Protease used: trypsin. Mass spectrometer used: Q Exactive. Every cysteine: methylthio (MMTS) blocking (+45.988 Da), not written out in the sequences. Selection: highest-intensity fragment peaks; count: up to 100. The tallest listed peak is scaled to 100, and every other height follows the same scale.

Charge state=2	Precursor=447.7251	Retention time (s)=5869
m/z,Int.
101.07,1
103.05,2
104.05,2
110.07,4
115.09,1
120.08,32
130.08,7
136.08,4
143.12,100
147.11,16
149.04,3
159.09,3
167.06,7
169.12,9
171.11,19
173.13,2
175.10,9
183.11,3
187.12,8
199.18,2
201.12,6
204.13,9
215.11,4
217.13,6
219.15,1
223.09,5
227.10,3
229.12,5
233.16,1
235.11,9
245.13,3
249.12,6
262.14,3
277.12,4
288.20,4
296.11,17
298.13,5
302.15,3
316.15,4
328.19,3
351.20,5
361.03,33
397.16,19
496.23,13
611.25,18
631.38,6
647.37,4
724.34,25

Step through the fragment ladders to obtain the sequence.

A neutral mass of 893.436 Da follows from the precursor at m/z 447.7251 with charge 2+.

y ladder from the C-terminus, baseline water + proton = 19.018:
y1 147.11: +128.09 = K
y2 296.11: +149.00 = C(+45.99)
y3 397.16: +101.05 = T
y4 496.23: +99.07 = V
y5 611.25: +115.02 = D
y6 724.34: +113.09 = L/I
Last y -> MH+ (whole peptide): 170.10 = a gap that could be A + V, or G + L/I

Together the steps give {170.10}LDVTCK, with each open stretch written as its mass. Any L could be I.

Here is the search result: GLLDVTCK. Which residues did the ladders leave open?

GL accounts for the 170.10 gap (calc. 170.106).
Calculated mass 893.435 Da; observed 893.436 Da.

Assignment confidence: 99%
Matched peaks: a2 (143.12) | y6 (724.34) | y3 (397.16) | b2 (171.11) | y5 (611.25) | y2 (296.11) | y1 (147.11) | y4 (496.23) | internal-VT (201.12) | internal-LD (229.12) | internal-DVT (316.15) | internal-VT-H2O (183.11) | internal-LDV (328.19) | internal-VT-CO (173.13)